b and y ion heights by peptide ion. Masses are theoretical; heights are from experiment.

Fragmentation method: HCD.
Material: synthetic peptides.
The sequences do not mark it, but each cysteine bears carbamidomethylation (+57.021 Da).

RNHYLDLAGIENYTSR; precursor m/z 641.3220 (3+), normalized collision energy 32
175.12:35 (y1)|204.61:10 (b3++)|262.15:41 (y2)|263.63:5 (y4++)|271.15:13 (b2)|286.14:103 (b4++)|342.68:54 (b5++)|363.20:66 (y3)|
385.18:4 (y6++)|400.20:1000 (b6++)|408.21:153 (b3)|441.72:4 (y7++)|456.74:218 (b7++)|492.26:114 (b8++)|520.77:180 (b9++)|526.26:67 (y4)|
571.27:86 (b4)|577.31:12 (b10++)|640.30:190 (y5)|641.83:19 (b11++)|676.35:2 (y12++)|684.36:32 (b5)|698.85:5 (b12++)|769.35:326 (y6)|
799.38:276 (b6)|882.43:62 (y7)|883.43:32 (y15++)|912.47:49 (b7)|939.45:352 (y8)|983.51:42 (b8)|1010.49:164 (y9)|1040.53:135 (b9)|
1123.57:28 (y10)|1153.61:10 (b10)|1238.60:37 (y11)|1282.65:3 (b11)|1351.69:4 (y12)

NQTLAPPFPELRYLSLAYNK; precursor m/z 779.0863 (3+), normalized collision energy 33
147.11:149 (y1)|243.11:390 (b2)|261.16:151 (y2)|344.16:133 (b3)|424.22:59 (y3)|457.24:64 (b4)|495.26:96 (y4)|528.28:55 (b5)|
695.37:58 (y6)|733.90:46 (y12++)|807.44:52 (y13++)|855.96:198 (y14++)|904.49:1000 (y15++)|940.01:231 (y16++)|996.55:77 (y17++)

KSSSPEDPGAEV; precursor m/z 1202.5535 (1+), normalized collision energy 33
318.17:10 (y3)|390.20:55 (b4)|472.24:282 (y5)|587.27:35 (y6)|616.29:89 (b6)|731.32:1000 (b7)|813.36:134 (y8)|885.39:25 (b9)|
900.39:21 (y9)|956.43:55 (b10)|1085.47:54 (b11)

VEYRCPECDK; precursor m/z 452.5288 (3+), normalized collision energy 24
147.11:24 (y1)|229.12:120 (b2)|262.14:15 (y2)|274.64:3 (b4++)|324.64:14 (y5++)|354.66:9 (b5++)|403.19:1 (b6++)|404.65:2 (y6++)|
422.17:31 (y3)|482.70:34 (y7++)|547.72:1 (b8++)|548.28:5 (b4)|551.21:9 (y4)|564.23:1000 (y8++)|605.24:1 (b9++)|628.76:844 (y9++)|
648.27:35 (y5)|708.31:9 (b5)|805.37:3 (b6)|808.30:10 (y6)|934.41:2 (b7)

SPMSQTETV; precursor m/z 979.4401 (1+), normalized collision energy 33
185.09:630 (b2)|219.13:192 (y2)|316.13:1000 (b3)|403.16:814 (b4)|531.22:626 (b5)|632.27:309 (b6)|761.31:274 (b7)